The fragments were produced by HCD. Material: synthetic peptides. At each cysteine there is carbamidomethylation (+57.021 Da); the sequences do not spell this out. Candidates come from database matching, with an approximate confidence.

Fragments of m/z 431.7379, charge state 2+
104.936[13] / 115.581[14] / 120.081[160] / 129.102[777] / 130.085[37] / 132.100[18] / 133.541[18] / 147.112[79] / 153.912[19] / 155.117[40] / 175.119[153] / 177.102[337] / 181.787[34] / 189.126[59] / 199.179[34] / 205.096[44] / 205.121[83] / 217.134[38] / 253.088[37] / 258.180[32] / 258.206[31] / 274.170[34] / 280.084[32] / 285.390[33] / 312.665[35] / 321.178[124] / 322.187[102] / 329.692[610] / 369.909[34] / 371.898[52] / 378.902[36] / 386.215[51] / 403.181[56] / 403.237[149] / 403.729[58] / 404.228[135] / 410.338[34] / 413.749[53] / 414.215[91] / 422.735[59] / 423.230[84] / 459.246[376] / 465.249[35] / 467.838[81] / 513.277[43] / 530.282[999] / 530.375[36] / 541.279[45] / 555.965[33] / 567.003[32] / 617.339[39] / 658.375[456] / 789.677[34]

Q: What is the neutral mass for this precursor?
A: 861.461 Da. Working: subtract the proton mass 1.00728 from the m/z, then multiply by 2.

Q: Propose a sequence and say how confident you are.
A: GFKAHFR (prob. 0.99)

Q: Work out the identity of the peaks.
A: 120.08 = imm. F, 175.12 = y(1), 177.10 = a(2), 205.10 = b(2), 321.18 = y(5)-NH3^2+, 322.19 = y(2), 329.69 = y(5)^2+, 386.22 = b(4)-H2O, 404.23 = b(4), 422.74 = precursor-H2O^2+, 459.25 = y(3), 530.28 = y(4), 658.38 = y(5)

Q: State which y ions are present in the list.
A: y1, y2, y3, y4 and y5.